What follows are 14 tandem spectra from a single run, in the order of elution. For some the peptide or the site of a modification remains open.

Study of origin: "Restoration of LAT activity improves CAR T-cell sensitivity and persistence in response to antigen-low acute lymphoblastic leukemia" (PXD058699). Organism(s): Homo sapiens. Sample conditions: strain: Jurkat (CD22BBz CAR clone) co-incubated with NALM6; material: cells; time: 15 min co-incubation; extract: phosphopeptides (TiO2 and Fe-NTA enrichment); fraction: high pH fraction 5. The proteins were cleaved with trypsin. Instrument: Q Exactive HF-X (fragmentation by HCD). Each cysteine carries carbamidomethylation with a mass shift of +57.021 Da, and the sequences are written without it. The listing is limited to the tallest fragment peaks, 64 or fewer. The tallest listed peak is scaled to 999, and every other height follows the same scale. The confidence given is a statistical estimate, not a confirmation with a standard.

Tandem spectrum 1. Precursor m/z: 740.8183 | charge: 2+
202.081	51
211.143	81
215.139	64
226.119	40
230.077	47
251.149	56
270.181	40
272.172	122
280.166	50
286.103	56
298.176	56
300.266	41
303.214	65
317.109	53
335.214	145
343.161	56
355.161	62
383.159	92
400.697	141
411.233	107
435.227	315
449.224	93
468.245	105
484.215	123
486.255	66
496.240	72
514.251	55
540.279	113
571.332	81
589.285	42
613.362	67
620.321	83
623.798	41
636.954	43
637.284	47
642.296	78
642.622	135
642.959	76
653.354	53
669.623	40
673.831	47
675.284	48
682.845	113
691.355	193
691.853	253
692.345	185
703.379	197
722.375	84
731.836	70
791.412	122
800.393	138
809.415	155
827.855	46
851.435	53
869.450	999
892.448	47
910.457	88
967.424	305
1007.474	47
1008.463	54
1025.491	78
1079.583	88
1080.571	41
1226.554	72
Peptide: GVSNDTSS[+79.9663]LETER[+6.0201] (prob. 70%); GVSNDTS[+79.9663]SLETER[+6.0201] (prob. 15%)
Source protein: Histone-lysine N-methyltransferase EHMT2 (EHMT2, Q96KQ7)
Assigned peaks, assuming the first: b3-H2O at 226.119, y3 at 411.233, y4 at 540.279, y5 at 653.354, y6-H3PO4 at 722.375, y7-H3PO4 at 809.415, y8-H3PO4 at 910.457, y9-H3PO4 at 1025.491, y11-H3PO4 at 1226.554

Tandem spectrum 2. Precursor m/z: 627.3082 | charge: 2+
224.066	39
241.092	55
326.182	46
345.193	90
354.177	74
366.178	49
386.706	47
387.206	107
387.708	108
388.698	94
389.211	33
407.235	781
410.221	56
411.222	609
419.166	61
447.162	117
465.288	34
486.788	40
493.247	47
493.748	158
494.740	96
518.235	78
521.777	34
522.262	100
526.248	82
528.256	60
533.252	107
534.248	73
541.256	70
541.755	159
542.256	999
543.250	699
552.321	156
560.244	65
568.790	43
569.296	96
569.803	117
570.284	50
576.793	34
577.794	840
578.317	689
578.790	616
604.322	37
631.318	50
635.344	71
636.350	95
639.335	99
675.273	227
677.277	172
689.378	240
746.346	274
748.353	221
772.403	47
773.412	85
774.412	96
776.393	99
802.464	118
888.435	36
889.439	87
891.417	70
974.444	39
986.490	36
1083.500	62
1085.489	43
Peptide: S[+79.9663]NGLIHSANVR[+6.0201] (prob. 90%)
Precursor error: -0.2 ppm; Matched intensity: 15%; Source protein: Kinesin-like protein KIF2C (KIF2C, Q99661); Residues the ladder does not order: S1-N2, G3-L4, A8-R11
Assigned peaks: b3-H3PO4 at 241.092, y6++ at 345.193, b4-H3PO4 at 354.177, y4 at 465.288, y9++ at 486.788, y5 at 552.321, p-H3PO4++ at 578.317, b6-H3PO4 at 604.322, y6 at 689.378, y7 at 802.464

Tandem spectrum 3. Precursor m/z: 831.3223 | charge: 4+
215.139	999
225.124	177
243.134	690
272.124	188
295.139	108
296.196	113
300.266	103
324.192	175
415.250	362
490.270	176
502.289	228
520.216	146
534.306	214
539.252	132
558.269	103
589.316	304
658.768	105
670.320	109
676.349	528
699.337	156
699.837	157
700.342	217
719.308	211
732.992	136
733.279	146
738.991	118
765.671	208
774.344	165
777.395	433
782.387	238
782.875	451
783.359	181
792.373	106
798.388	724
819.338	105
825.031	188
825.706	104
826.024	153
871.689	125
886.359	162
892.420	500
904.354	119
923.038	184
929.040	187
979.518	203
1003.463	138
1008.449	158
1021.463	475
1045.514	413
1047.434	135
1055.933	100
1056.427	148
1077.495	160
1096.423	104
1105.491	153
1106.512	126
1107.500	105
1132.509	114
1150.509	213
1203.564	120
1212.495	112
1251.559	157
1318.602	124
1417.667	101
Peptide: ELVGDTGS[+79.9663]QEGDHEPS[+79.9663]GSETEEDTSSSPHR[+6.0201] (prob. 30%); ELVGDT[+79.9663]GSQEGDHEPS[+79.9663]GSETEEDTSSSPHR[+6.0201] (prob. 15%); ELVGDTGS[+79.9663]QEGDHEPSGS[+79.9663]ETEEDTSSSPHR[+6.0201] (prob. 15%); ELVGDT[+79.9663]GSQEGDHEPSGS[+79.9663]ETEEDTSSSPHR[+6.0201] (prob. 10%)
Assigned peaks, assuming the first: a2 at 215.139, b2-H2O at 225.124, b2 at 243.134, internal-VGD at 272.124, b3-H2O at 324.192, y3 at 415.250, y4 at 502.289, y5 at 589.316, y6 at 676.349, y7 at 777.395, y8 at 892.420, y9-H2O at 1003.463, y9 at 1021.463, b10 at 1096.423, y10-H2O at 1132.509, y10 at 1150.509, y11 at 1251.559

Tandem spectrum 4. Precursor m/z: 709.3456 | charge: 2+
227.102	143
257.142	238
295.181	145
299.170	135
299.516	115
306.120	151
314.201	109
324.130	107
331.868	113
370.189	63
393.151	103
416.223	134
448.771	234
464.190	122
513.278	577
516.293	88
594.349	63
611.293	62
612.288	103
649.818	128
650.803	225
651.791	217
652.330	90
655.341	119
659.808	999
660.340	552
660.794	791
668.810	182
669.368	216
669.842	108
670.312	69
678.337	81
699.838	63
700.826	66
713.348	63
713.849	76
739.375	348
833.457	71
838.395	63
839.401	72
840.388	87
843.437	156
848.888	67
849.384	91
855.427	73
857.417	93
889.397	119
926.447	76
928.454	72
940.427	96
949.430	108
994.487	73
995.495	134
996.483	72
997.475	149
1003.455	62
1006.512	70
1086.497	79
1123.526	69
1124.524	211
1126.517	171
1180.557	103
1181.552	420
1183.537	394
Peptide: GR[+6.0201]S[+79.9663]FAGNLNTYK[+4.0251] (prob. 60%)
Assigned peaks: y2 at 314.201, b7-H3PO4 at 678.337, p-NH3++ at 700.826, b8 at 889.397, b9 at 1003.455, b10-H3PO4 at 1006.512, b10-H2O at 1086.497, y10-H2O at 1180.557

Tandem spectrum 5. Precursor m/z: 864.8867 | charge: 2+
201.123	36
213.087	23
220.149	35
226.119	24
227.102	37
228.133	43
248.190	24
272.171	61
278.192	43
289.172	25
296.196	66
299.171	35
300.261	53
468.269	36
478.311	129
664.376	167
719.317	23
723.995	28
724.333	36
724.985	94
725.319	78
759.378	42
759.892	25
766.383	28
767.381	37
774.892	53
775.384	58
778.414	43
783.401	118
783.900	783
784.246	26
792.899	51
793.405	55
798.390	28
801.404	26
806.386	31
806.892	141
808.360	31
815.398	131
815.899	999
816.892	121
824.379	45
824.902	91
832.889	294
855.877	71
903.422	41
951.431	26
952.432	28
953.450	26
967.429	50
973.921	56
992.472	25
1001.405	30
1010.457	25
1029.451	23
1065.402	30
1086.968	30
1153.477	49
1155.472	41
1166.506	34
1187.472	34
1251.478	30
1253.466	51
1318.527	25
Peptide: R[+6.0201]GS[+79.9663]LEM[+15.9949]SSDGEPLSR[+6.0201] (prob. 30%); R[+6.0201]GSLEM[+15.9949]S[+79.9663]SDGEPLSR[+6.0201] (prob. 15%); R[+6.0201]GSLEM[+15.9949]SS[+79.9663]DGEPLSR[+6.0201] (prob. 10%)
Assigned peaks, assuming the first: b2 at 220.149, b3-H3PO4 at 289.172, y4 at 478.311, y6 at 664.376, p-H3PO4++ at 815.899, p-CH4SO++ at 832.889, p-H2O++ at 855.877, y9 at 953.450, b9-H3PO4 at 967.429, b9-CH4SO at 1001.405, b9 at 1065.402, b11-H3PO4 at 1153.477, b11-CH4SO at 1187.472, b11 at 1251.478

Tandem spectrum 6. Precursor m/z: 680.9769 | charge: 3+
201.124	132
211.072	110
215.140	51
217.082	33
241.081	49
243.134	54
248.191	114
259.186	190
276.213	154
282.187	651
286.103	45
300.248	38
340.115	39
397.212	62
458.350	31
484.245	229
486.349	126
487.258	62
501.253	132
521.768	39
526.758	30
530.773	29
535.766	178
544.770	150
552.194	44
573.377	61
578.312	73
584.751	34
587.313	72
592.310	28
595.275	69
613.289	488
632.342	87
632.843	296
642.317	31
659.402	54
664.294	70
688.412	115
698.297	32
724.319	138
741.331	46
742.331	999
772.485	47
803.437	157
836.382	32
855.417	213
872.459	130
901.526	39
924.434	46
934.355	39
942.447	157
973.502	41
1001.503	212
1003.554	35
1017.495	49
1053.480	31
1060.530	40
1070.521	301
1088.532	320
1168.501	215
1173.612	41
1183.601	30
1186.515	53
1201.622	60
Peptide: LR[+6.0201]PISDDS[+79.9663]ESIEESDTR[+6.0201] (prob. 99%)
Precursor error: +0.1 ppm; Matched intensity: 70%; Source protein: Centromere protein U (CENPU, Q71F23); Residues the ladder does not order: L1-R2, P3-I4, S8-E9, T16-R17
Assigned peaks: internal-IS at 201.124, internal-IE-CO at 215.140, internal-ES at 217.082, internal-IE at 243.134, b2-NH3 at 259.186, b2 at 276.213, y2 at 282.187, y3 at 397.212, y4 at 484.245, b4 at 486.349, b9-H3PO4++ at 501.253, b10-H3PO4++ at 544.770, b5 at 573.377, b10-H2O++ at 584.751, y5-H2O at 595.275, y5 at 613.289, b6 at 688.412, y6-H2O at 724.319, y6 at 742.331, b7 at 803.437, y7 at 855.417, b8-H3PO4 at 872.459, y8-H2O at 924.434, y8 at 942.447, b9-H3PO4 at 1001.503, y9-H2O at 1053.480, b10-H3PO4 at 1088.532, b10-H2O at 1168.501, b10 at 1186.515, b11-H3PO4 at 1201.622

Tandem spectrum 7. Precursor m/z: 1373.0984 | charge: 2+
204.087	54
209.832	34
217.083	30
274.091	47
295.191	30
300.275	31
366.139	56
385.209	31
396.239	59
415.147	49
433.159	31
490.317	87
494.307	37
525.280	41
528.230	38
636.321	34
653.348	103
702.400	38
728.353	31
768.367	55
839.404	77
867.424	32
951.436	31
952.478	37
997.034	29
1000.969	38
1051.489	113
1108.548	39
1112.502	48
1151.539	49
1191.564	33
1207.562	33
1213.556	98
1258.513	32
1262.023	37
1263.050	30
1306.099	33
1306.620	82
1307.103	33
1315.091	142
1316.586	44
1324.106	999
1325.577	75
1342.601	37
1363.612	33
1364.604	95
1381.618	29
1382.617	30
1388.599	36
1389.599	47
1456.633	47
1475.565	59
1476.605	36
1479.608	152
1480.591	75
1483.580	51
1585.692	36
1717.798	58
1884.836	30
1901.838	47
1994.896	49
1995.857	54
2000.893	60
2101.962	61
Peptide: SEESITVS[+79.9663]DK[+4.0251]ENETCLADQETGSK[+4.0251] (prob. 98%)
Precursor error: -0.0 ppm; Matched intensity: 62%; Source protein: Zinc finger protein 280D (ZNF280D, Q6N043); Residues the ladder does not order: S1-E2, E3-S4, I5-D9, G22-K24
Assigned peaks: b2 at 217.083, y3 at 295.191, y4 at 396.239, b4-H2O at 415.147, b4 at 433.159, y5 at 525.280, b5-H2O at 528.230, y6-NH3 at 636.321, y6 at 653.348, b7-H2O at 728.353, y7 at 768.367, y8 at 839.404, y17-H3PO4++ at 951.436, y9 at 952.478, y18-H3PO4++ at 1000.969, y19-H3PO4++ at 1051.489, y10 at 1112.502, y21-H3PO4++ at 1151.539, b11-H3PO4 at 1191.564, y11 at 1213.556, p-H3PO4++ at 1324.106, y12-NH3 at 1325.577, y12 at 1342.601, p-NH3++ at 1364.604, y13 at 1456.633, y14 at 1585.692, y15 at 1717.798, y17-H3PO4 at 1901.838, b18-H3PO4 at 1994.896, y18-H3PO4 at 2000.893, y19-H3PO4 at 2101.962

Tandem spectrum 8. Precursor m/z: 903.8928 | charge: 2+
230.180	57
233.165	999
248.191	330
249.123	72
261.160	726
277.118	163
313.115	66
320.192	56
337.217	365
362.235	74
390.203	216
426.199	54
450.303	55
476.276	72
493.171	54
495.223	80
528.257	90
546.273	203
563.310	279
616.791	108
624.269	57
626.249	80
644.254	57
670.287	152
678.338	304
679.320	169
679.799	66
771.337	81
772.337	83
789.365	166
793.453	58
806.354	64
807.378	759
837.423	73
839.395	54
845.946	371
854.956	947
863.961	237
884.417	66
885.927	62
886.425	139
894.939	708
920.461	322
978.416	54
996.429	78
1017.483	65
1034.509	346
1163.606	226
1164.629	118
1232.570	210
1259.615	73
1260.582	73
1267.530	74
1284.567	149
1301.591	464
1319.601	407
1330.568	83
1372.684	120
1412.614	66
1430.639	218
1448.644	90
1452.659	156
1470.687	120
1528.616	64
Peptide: LFESS[+79.9663]ENIEDSNNPK[+4.0251] (prob. 99%)
Precursor error: +2.9 ppm; Matched intensity: 47%; Source protein: Protein EVI2B (EVI2B, P34910); Residues the ladder does not order: L1-F2, S4-E6, P14-K15
Assigned peaks: y2-H2O at 230.180, a2 at 233.165, y2 at 248.191, internal-FE-CO at 249.123, b2 at 261.160, internal-FE at 277.118, y3 at 362.235, b3 at 390.203, y4 at 476.276, y5 at 563.310, y11-H3PO4++ at 616.791, y6 at 678.338, y7-H2O at 789.365, y7 at 807.378, y8 at 920.461, y9-NH3 at 1017.483, y9 at 1034.509, y11-H3PO4 at 1232.570, y12-H3PO4 at 1319.601, y13-H3PO4 at 1448.644, y13-H2O at 1528.616

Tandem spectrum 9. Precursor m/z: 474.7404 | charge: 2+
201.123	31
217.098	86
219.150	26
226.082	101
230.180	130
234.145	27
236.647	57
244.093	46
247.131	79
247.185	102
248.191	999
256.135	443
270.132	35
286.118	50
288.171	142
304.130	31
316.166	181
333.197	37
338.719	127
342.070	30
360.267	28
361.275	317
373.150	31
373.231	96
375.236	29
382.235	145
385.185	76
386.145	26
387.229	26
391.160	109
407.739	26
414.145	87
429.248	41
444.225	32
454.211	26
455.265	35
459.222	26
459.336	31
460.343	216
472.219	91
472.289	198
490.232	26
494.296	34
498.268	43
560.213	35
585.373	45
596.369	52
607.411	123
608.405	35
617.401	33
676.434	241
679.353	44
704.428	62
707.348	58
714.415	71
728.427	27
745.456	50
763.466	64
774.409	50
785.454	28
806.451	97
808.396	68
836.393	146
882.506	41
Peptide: SSS[+79.9663]FVLPK[+4.0251] (prob. 99%)
Precursor error: -0.5 ppm; Matched intensity: 46%; Source protein: Ras and Rab interactor 2 (RIN2, Q8WYP3); Residues the ladder does not order: P7-K8
Assigned peaks: y2-H2O at 230.180, b3-H3PO4 at 244.093, y2 at 248.191, y6-H3PO4++ at 338.719, b3 at 342.070, y3 at 361.275, y7-H3PO4++ at 382.235, b4-H3PO4 at 391.160, internal-S[+79.9663]FV at 414.145, y4 at 460.343, b5-H3PO4 at 490.232, y5 at 607.411, y6-H3PO4 at 676.434, y7-H3PO4 at 763.466, y6 at 774.409

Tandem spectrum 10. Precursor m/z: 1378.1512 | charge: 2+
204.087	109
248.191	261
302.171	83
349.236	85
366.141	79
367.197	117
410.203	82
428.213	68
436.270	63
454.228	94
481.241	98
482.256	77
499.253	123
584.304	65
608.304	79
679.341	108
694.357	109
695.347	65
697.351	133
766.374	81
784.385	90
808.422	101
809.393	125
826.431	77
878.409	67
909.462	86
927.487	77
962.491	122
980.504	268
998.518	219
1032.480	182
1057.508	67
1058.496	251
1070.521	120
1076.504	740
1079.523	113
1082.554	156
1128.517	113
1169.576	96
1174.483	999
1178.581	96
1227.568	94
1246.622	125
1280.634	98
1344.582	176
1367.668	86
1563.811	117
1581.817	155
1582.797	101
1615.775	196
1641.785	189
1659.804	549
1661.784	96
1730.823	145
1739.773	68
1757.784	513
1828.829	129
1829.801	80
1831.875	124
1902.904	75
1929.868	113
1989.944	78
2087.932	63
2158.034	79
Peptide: TLSPTPASATAPTSQGIPTS[+79.9663]DEESTPK[+4.0251] (prob. 90%); TLSPTPASATAPTSQGIPT[+79.9663]SDEESTPK[+4.0251] (prob. 5%)
Precursor error: +3.3 ppm; Matched intensity: 67%; Source protein: Inner centromere protein (INCENP, Q9NQS7); Residues the ladder does not order: T1-S3, P4-T5, P6-A7, S8-A9, P12-Q15, G16-I17, P18-D21, P26-K27
Assigned peaks, assuming the first: y2 at 248.191, b3 at 302.171, y3 at 349.236, internal-PTPA at 367.197, internal-PASAT at 428.213, y4 at 436.270, internal-PTPAS at 454.228, internal-PASATA at 499.253, internal-PTSQGI at 584.304, y6 at 694.357, b9-H2O at 808.422, b9 at 826.431, y8-H3PO4 at 878.409, b10-H2O at 909.462, b10 at 927.487, b11-H2O at 980.504, b11 at 998.518, y10-H3PO4 at 1076.504, y22-H3PO4++ at 1079.523, y22++ at 1128.517, y10 at 1174.483, y24-H3PO4++ at 1178.581, y24++ at 1227.568, y12-H3PO4 at 1246.622, y12 at 1344.582, b17-H2O at 1563.811, b17 at 1581.817, y16-H3PO4 at 1659.804, y16-H2O at 1739.773, y16 at 1757.784, y17 at 1828.829, y18-H3PO4 at 1831.875, y18 at 1929.868, y20-H3PO4 at 1989.944, y20 at 2087.932, y22-H3PO4 at 2158.034

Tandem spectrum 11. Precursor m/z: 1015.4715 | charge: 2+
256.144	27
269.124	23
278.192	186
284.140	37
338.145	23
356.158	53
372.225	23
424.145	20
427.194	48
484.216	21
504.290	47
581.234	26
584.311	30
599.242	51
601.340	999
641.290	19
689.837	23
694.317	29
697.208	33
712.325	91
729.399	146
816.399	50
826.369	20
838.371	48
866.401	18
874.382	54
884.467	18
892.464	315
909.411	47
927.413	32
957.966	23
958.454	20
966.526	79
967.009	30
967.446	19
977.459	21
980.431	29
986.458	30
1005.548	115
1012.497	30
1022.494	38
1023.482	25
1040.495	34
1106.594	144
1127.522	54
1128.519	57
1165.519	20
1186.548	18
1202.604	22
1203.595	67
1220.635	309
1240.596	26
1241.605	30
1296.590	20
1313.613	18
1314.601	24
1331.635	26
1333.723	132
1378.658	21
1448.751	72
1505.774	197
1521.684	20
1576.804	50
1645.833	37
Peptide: ASQS[+79.9663]AGDINTIYQPPEPR[+6.0201] (prob. 70%); AS[+79.9663]QSAGDINTIYQPPEPR[+6.0201] (prob. 25%)
Source protein: Mitogen-activated protein kinase kinase kinase 3 (MAP3K3, Q99759)
Assigned peaks, assuming the first: b3-H2O at 269.124, y2 at 278.192, b4-H3PO4 at 356.158, b5-H3PO4 at 427.194, b6-H3PO4 at 484.216, y4 at 504.290, y5-NH3 at 584.311, b7-H3PO4 at 599.242, y5 at 601.340, b8-H3PO4 at 712.325, y6 at 729.399, b9-H3PO4 at 826.369, y7 at 892.464, b10-H3PO4 at 927.413, y8 at 1005.548, b11-H3PO4 at 1040.495, y9 at 1106.594, y10 at 1220.635, b13-H3PO4 at 1331.635, y11 at 1333.723, y12 at 1448.751, y13 at 1505.774, y14 at 1576.804, y15-H3PO4 at 1645.833

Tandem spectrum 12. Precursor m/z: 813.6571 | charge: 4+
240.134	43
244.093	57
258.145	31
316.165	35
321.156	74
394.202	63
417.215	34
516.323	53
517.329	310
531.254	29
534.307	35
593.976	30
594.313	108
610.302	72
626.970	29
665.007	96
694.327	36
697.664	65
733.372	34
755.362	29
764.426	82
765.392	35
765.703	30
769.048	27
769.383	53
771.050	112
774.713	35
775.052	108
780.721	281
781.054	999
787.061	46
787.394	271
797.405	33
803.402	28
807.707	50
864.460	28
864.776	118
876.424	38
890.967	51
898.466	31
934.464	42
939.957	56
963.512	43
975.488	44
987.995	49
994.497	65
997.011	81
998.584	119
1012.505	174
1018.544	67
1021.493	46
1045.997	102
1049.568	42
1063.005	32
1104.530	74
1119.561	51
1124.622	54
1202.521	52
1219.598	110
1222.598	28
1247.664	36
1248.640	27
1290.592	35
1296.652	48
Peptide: DQPAFTPSGILTPHALGSR[+6.0201]NS[+79.9663]PGSQVASNPR[+6.0201] (prob. 45%); DQPAFTPSGILTPHALGS[+79.9663]R[+6.0201]NSPGSQVASNPR[+6.0201] (prob. 10%)
Assigned peaks, assuming the first: y4++ at 240.134, b2 at 244.093, y23+++ at 803.402, y8 at 864.460, y25+++ at 864.776, y26+++ at 898.466, y19-H3PO4++ at 963.512, y19++ at 1012.505, y10 at 1018.544, y20++ at 1063.005, y21++ at 1119.561, y25-H3PO4++ at 1247.664, y25++ at 1296.652

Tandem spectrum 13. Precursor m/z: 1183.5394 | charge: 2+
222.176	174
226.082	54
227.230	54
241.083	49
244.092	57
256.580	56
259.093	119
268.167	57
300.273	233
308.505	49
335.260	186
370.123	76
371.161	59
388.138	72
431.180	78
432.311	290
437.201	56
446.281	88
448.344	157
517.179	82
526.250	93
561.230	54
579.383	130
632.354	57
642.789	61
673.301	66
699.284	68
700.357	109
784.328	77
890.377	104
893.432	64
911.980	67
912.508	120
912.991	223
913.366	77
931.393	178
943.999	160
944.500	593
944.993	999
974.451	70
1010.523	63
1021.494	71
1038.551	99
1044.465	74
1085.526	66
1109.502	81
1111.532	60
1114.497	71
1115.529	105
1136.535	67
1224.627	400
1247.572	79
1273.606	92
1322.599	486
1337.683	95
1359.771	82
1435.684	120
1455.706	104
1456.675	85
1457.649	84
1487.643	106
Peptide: ITAEEEEEIGEDS[+79.9663]QFMILAK[+4.0251] (prob. 90%)
Precursor error: +2.4 ppm; Matched intensity: 38%; Source protein: Claspin (CLSPN, Q9HAW4); Residues the ladder does not order: I1-E6, G10-E11, S13-F15, A19-K20
Assigned peaks: y2 at 222.176, b3-H2O at 268.167, y3 at 335.260, internal-EEE-H2O at 370.123, internal-EEE at 388.138, internal-TAEE at 431.180, y4 at 448.344, internal-EEEE at 517.179, b5-H2O at 526.250, y5 at 579.383, b6 at 673.301, b7-H2O at 784.328, b8-H2O at 913.366, b8 at 931.393, y8 at 1021.494, y9-H3PO4 at 1038.551, b9 at 1044.465, y9 at 1136.535, y11-H3PO4 at 1224.627, y10-H2O at 1247.572, y11 at 1322.599, y12-H3PO4 at 1337.683, y12 at 1435.684

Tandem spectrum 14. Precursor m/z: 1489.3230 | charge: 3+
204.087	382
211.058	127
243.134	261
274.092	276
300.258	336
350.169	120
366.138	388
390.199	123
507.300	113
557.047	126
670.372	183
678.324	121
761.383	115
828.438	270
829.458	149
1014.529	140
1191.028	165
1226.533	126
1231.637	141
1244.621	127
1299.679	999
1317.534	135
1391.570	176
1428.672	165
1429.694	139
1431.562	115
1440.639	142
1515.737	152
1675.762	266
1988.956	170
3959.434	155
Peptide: LEFEPDSEDK[+4.0251]IS[+79.9663]DCEEGLSNVALECSEPSTSVSAYDQLK[+4.0251] (prob. 30%); LEFEPDSEDK[+4.0251]ISDCEEGLS[+79.9663]NVALECSEPSTSVSAYDQLK[+4.0251] (prob. 30%); LEFEPDS[+79.9663]EDK[+4.0251]ISDCEEGLSNVALECSEPSTSVSAYDQLK[+4.0251] (prob. 30%)
Source protein: Zinc finger protein 608 (ZNF608, Q9ULD9)
Assigned peaks, assuming the first: b2 at 243.134, b3 at 390.199, y4 at 507.300, y5 at 670.372, y7 at 828.438, y9 at 1014.529, y12 at 1299.679, y14 at 1515.737, y15 at 1675.762, y18 at 1988.956